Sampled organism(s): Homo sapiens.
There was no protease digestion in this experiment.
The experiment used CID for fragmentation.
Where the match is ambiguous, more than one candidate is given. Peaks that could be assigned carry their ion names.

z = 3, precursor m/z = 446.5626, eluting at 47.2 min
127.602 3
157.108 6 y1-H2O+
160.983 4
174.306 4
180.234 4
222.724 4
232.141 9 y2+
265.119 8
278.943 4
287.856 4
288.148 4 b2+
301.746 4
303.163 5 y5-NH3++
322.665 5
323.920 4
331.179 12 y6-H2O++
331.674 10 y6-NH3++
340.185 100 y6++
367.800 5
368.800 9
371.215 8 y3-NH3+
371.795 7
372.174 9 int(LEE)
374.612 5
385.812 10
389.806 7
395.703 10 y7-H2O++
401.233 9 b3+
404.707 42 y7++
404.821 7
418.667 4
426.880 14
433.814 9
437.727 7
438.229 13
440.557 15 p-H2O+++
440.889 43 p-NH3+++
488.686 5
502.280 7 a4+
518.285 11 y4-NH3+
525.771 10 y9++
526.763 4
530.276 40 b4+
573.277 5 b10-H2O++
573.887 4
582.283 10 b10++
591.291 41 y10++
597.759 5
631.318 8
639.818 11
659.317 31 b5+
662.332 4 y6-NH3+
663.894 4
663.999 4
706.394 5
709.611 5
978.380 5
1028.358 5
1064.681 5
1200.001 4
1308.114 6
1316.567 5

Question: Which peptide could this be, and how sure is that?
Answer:
* RMLEEGSFRGR	99%